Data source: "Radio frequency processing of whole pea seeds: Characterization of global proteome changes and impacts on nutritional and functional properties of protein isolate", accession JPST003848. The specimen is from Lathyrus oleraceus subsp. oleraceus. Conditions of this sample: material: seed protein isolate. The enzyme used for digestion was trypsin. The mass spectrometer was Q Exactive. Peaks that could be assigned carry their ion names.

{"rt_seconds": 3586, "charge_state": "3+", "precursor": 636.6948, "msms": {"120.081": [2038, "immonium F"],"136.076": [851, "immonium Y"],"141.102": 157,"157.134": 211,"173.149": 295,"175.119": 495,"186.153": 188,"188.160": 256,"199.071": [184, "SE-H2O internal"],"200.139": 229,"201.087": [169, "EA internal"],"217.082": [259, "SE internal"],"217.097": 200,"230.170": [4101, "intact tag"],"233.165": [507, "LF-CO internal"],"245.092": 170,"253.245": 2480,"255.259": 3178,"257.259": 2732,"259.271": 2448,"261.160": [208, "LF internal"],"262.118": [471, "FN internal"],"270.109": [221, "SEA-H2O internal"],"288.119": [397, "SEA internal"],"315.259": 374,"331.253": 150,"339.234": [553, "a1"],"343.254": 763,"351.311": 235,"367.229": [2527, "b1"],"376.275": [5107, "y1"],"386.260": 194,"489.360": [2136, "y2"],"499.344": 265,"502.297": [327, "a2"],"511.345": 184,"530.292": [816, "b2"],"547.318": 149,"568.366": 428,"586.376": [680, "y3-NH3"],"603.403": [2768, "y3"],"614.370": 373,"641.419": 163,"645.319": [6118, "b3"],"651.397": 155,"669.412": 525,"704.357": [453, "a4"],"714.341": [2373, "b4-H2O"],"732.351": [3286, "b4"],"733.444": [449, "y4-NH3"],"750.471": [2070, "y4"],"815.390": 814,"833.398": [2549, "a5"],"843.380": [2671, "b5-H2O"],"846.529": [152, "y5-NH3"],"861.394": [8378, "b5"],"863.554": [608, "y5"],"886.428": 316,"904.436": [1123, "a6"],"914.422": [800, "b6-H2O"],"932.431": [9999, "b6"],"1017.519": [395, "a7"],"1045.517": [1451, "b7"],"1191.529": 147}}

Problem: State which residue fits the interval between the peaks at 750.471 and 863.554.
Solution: Delta = 113.083; match: leucine or isoleucine (L/I) (residue mass 113.084).

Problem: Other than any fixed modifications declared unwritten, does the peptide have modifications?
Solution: Yes. Modification list: a TMT 6/10/11-plex tag on the N-terminus and a TMT 6/10/11-plex tag on K12.

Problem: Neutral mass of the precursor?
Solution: The expression (m/z − 1.00728) × 3 evaluates to 1907.063 Da.

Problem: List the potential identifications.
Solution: (+229.16)-HYDSEAILFNIK(+229.16)
Est. probability: 99%
Close rivals: -

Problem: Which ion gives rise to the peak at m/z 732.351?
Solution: The ion b4 gives the peak at m/z 732.351; it corresponds to the first 4 residues (HYDS), charge 1+.

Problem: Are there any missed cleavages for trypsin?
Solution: Zero.

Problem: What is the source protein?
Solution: p54 protein (p54, O49927, Pisum sativum), residues 145 to 156.

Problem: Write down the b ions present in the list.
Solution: b1, b2, b3, b4, b5, b6 and b7.